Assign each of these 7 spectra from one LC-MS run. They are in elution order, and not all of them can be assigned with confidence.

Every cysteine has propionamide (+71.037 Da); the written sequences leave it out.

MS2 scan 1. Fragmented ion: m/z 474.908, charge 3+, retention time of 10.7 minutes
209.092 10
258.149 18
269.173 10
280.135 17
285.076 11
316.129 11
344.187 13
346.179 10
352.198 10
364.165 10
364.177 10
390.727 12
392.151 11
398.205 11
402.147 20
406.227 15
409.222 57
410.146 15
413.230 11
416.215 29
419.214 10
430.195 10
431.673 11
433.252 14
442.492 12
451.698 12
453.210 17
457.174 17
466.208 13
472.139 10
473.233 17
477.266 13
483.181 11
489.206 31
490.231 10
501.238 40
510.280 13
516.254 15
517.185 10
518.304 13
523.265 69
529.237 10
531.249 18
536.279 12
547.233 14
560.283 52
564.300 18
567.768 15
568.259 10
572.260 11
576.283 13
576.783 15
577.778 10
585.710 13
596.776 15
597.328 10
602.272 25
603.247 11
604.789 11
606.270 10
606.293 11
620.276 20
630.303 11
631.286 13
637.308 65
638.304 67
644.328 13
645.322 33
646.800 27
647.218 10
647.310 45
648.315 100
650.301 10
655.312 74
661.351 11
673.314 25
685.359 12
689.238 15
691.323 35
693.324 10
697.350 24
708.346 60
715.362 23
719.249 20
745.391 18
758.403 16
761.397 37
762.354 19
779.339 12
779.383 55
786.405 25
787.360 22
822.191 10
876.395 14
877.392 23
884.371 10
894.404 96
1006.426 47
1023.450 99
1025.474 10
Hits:
  ITGKEDAANNYAR (very strong, 99%)
Explained peaks:
409.222	y3
523.265	y4
637.308	y5
708.346	y6
779.383	y7
894.404	y8
1023.450	y9
576.283	y10^2
604.789	y11^2
655.312	y12^2
644.328	b6
715.362	b7
786.405	b8
620.276	y5-NH3
691.323	y6-NH3
762.354	y7-NH3
876.395	y8-H2O
877.392	y8-NH3
1006.426	y9-NH3
567.768	y10-NH3^2
646.800	y12-NH3^2
697.350	b7-H2O
758.403	a8
416.215	internal TGKE
430.195	internal GKED
576.783	y10^2 M+1

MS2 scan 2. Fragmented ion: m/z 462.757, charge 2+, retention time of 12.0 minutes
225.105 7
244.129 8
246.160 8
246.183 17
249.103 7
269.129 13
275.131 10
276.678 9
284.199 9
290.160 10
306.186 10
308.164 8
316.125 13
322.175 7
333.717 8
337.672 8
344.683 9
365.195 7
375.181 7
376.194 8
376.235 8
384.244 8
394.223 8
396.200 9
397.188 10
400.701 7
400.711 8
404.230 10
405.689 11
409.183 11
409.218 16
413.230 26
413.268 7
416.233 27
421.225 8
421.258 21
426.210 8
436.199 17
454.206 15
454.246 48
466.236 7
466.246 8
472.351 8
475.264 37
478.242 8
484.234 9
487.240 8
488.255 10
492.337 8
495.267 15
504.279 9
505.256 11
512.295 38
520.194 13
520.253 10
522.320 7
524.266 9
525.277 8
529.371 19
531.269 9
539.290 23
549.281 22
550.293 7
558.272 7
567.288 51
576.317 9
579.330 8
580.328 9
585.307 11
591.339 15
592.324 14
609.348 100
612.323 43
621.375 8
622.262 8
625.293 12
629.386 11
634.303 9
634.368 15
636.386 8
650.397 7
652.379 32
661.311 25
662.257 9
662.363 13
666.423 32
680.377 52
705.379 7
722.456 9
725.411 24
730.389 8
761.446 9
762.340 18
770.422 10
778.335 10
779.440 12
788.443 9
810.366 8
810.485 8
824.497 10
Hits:
  QALHATGAR (moderate, 75%)
Explained peaks:
246.160	y2
404.230	y4
475.264	y5
612.323	y6
725.411	y7
454.246	precursor-NH3^2

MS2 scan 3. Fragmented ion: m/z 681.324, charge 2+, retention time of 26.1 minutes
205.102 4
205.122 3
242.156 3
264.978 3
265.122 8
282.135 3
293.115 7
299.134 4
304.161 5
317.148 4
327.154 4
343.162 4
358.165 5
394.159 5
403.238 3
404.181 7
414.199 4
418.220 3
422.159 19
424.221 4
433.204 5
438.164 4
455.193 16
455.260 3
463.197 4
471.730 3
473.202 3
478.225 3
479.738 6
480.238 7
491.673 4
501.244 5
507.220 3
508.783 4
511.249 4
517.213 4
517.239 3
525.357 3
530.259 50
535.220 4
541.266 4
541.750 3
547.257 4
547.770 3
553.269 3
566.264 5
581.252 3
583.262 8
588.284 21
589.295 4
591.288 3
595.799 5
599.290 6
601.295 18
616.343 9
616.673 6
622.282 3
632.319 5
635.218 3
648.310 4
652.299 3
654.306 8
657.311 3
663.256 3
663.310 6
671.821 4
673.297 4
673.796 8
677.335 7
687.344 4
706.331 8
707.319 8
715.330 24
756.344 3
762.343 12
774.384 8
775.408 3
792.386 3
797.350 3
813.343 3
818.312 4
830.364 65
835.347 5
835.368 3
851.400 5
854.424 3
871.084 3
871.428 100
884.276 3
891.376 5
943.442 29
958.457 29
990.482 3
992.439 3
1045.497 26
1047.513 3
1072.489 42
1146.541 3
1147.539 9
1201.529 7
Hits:
  AGSTSSPSVSYYR (very strong, 99%)
Explained peaks:
501.244	y3
588.284	y4
687.344	y5
774.384	y6
871.428	y7
958.457	y8
479.738	y8^2
1045.497	y9
1146.541	y10
317.148	b4
404.181	b5
299.134	b4-H2O
473.202	b6-H2O
756.344	b9-H2O
480.238	y8^2 M+1

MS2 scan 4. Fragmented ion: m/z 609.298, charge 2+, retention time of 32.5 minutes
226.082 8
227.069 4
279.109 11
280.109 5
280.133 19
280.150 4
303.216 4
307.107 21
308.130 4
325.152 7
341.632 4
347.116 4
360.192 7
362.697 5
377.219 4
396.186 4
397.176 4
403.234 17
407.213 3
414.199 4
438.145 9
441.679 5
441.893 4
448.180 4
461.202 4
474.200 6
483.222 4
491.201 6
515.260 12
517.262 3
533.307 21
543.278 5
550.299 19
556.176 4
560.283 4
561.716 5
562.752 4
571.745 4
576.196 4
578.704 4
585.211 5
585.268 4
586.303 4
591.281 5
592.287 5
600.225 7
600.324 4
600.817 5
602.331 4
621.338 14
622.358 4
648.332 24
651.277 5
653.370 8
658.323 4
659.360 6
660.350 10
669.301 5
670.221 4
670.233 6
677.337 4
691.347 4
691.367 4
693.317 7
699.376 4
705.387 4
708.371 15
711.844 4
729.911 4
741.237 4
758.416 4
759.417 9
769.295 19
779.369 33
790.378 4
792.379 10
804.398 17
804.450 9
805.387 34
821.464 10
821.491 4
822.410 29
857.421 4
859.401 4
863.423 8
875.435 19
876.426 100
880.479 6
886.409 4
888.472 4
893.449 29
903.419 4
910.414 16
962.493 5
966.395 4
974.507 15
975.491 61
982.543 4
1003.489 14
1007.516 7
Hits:
  D(-h2o)QVANSAFVER (weak, 60%)
Explained peaks:
403.234	y3
550.299	y4
621.338	y5
708.371	y6
822.410	y7
893.449	y8
226.082	b2
325.152	b3
396.186	b4
691.347	y6-NH3
804.398	y7-H2O
805.387	y7-NH3
875.435	y8-H2O
876.426	y8-NH3
974.507	y9-H2O
975.491	y9-NH3
308.130	b3-NH3
651.277	b7-NH3

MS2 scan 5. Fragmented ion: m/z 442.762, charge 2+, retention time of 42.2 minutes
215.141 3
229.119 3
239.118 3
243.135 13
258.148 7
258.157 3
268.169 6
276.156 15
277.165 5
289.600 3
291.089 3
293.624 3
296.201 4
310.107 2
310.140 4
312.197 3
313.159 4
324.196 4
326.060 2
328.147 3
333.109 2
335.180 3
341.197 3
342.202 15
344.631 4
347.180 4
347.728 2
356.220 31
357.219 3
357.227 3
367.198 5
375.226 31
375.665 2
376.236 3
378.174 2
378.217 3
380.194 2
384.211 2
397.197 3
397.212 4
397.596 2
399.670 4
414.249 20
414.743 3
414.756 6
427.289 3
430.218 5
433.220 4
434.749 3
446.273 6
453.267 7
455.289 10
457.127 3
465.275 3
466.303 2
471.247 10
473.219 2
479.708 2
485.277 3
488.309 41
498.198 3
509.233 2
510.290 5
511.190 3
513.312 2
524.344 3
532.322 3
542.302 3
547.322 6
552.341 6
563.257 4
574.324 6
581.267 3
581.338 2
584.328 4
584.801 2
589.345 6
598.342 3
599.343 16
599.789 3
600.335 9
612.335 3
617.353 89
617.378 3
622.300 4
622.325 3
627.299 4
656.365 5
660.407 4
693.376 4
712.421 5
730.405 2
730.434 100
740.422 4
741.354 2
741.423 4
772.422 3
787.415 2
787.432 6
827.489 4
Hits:
  GPLELVEK (very strong, 99%)
Explained peaks:
276.156	y2
375.226	y3
488.309	y4
617.353	y5
730.434	y6
827.489	y7
414.249	y7^2
268.169	b3
397.212	b4
510.290	b5
258.148	y2-H2O
357.219	y3-H2O
599.343	y5-H2O
712.421	y6-H2O
215.141	internal LE-CO
229.119	internal VE
243.135	internal LE
342.202	internal ELV
356.220	internal LEL
455.289	internal LELV
471.247	internal ELVE
552.341	internal PLELV

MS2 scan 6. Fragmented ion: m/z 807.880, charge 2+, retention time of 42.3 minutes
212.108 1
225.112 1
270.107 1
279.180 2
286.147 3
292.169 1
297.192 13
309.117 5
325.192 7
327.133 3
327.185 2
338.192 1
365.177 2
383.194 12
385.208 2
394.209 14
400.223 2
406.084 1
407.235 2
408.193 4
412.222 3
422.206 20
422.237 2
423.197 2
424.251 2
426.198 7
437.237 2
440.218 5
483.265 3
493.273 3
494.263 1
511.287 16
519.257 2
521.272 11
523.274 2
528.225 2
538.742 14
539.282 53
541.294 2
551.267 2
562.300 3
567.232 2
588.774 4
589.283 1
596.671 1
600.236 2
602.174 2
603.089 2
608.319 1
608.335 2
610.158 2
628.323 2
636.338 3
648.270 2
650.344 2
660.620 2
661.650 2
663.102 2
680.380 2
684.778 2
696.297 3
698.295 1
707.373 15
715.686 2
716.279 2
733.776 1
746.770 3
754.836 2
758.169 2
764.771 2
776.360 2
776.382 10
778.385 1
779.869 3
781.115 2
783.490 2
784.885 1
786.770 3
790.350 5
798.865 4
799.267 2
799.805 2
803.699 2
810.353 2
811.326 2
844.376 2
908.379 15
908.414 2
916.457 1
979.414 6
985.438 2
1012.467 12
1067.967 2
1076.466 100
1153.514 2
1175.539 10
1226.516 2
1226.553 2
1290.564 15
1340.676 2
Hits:
  GPGIDVPAPDM(ox)STGER (very strong, 98%)
Explained peaks:
696.297	y6
811.326	y7
908.379	y8
979.414	y9
1076.466	y10
538.742	y10^2
1175.539	y11
1290.564	y12
325.192	b4
440.218	b5
539.282	b6
636.338	b7
707.373	b8
1153.514	b12
286.147	y2-H2O
844.376	y8-CH4SO
1012.467	y10-CH4SO
422.206	b5-H2O
521.272	b6-H2O
297.192	a4
412.222	a5
511.287	a6
798.865	precursor-H2O^2
383.194	internal PGID
385.208	internal GIDV

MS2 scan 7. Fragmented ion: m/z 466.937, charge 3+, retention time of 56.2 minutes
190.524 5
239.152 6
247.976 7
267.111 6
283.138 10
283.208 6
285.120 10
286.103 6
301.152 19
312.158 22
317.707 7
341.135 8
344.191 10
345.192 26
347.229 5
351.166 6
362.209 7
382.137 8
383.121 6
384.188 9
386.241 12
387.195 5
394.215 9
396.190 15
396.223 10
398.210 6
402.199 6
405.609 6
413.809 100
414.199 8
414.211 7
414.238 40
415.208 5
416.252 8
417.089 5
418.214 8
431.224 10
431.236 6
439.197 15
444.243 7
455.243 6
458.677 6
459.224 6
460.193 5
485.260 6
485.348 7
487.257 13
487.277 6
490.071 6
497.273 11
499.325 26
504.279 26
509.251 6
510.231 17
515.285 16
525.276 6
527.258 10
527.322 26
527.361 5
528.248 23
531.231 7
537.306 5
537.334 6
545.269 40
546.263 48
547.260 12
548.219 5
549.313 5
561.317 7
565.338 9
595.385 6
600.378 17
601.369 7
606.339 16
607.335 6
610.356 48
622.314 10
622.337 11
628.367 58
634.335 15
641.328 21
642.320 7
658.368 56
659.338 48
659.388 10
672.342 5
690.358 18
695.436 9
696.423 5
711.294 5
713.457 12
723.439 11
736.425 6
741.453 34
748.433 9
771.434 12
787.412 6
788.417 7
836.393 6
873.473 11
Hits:
  KGDILTLLNST(-h2o)NK (weak, 55%)
  KGDILTLLNS(-h2o)TNK (very weak, 30%)
The peaks do not settle the modification site.
Explained peaks under the best match:
344.191	y3
431.224	y4
545.269	y5
771.434	y7
607.335	y11^2
301.152	b3
414.238	b4
527.322	b5
628.367	b6
741.453	b7
414.199	y4-NH3
527.258	y5-H2O
528.248	y5-NH3
641.328	y6-NH3
283.138	b3-H2O
396.223	b4-H2O
610.356	b6-H2O
723.439	b7-H2O
561.317	b11-NH3^2
386.241	a4
499.325	a5
713.457	a7
267.111	internal NST(-h2o)-H2O
285.120	internal NST(-h2o)

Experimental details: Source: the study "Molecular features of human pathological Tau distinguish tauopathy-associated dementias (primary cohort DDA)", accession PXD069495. Organism(s): Homo sapiens. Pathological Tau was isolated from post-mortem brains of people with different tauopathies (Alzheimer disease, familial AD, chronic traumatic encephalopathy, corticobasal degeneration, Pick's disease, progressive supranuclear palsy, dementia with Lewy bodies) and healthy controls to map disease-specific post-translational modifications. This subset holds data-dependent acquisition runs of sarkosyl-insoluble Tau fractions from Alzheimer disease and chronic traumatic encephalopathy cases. Conditions of this sample: material: cerebral cortex; clinical group: Alzheimer disease; extract: sarkosyl-insoluble fraction. Cleavage enzyme: trypsin. The measurements were made on timsTOF Pro.